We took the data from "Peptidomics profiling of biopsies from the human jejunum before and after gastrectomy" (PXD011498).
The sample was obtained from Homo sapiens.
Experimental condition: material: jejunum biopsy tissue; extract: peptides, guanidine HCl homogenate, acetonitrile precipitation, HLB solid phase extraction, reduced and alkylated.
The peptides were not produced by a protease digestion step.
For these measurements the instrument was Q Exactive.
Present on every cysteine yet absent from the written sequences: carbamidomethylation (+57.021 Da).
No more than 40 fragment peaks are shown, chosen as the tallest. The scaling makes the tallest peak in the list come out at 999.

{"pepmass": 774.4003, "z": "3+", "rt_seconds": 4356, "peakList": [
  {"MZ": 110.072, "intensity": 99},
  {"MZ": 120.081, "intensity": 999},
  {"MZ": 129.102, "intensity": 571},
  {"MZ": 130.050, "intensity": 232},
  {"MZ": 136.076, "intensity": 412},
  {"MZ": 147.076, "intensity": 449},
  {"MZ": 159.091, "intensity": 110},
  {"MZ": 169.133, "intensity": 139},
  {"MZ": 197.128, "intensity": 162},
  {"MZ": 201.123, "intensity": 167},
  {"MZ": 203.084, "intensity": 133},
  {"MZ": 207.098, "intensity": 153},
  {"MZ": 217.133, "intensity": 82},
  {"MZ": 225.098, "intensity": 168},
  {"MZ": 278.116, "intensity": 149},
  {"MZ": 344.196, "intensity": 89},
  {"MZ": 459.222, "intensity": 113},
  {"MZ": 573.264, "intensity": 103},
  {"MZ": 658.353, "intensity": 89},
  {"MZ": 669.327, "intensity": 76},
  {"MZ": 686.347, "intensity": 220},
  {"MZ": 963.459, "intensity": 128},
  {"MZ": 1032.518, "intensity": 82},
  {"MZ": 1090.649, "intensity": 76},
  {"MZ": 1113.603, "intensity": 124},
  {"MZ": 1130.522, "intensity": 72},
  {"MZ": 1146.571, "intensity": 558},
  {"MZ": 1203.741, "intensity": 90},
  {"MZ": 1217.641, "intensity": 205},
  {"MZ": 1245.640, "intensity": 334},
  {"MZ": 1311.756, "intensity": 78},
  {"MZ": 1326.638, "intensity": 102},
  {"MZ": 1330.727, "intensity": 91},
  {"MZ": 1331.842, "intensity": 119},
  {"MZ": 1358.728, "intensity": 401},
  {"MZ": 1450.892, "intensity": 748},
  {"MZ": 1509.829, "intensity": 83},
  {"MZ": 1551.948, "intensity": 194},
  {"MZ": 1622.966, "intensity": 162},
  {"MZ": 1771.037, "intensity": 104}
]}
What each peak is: 147.076 y1 +Q, 278.116 y2 +M, 963.459 y8, 203.084 b2 +MA, 1032.518 b9, 1146.571 b10 +N, 1245.640 b11 +V, 1358.728 b12 +L, 130.050 y1-NH3, 1217.641 a11, 1330.727 a12, 169.133 internal PV-CO, 197.128 internal PV, 201.123 internal IS, 344.196 internal PVF, 459.222 internal PVFD, 573.264 internal PVFDN, 686.347 internal PVFDNL, 120.081 immonium F, 136.076 immonium Y
Candidates, best first:
  MAYPRISVNNVLPVFDNLMQ, probability 0.90
Mods: none
Elemental formula: C104H165N27O29S2
Precursor error: +3.6 ppm
Intensity explained: 61%
Bonds covered: 7 of 19
Organism: Homo sapiens
Order not fixed by the main ion series: M1-A2, Y3-N9, P13-L18